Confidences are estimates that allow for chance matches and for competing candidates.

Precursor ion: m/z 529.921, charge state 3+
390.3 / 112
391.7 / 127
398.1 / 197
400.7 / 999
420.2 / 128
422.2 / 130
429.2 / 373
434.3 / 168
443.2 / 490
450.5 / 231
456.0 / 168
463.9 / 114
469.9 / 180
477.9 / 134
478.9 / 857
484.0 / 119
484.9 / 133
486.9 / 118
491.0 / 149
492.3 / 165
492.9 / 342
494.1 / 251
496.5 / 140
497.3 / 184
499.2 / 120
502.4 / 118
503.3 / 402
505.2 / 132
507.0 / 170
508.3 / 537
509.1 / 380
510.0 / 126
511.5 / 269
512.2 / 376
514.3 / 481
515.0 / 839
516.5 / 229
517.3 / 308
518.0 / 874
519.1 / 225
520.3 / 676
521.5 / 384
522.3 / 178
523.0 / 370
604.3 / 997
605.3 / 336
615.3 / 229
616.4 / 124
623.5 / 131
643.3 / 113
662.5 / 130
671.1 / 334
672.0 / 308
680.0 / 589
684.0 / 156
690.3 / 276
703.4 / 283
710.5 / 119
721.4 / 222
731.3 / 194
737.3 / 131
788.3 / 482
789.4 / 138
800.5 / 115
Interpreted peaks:
y7++ 400.7
y5+ 604.3
y12++ 680.0
b8++ 443.2
b7+ 788.3
y4+ 503.3
y8++ 429.2
b9++ 492.9
y5+ M+1 605.3
y6+ 703.4
b13++ 721.4
b6+ 731.3
b7+ M+1 789.4
y7+ 800.5
Proposed peptide: (+57.02)-GDDKEEGPVTEQVK
Estimated confidence: likely
Next best: GD(+57.02)DKEEGPVTEQVK, long shot
Localization is not certain.

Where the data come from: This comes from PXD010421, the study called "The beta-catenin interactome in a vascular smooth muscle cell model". The analysed material came from Rattus norvegicus. Experimental condition: strain: A10 (ATCC CRL-1476); material: aortic vascular smooth muscle cells; medium: high glucose DMEM with 10% fetal bovine serum; treatment: rabbit serum control pull-down; extract: immunoprecipitate eluate. Digestion of the proteins employed trypsin. MS2 spectra: CID, acquired on LTQ Orbitrap Elite. Expect fragment mass errors of up to 0.5 m/z.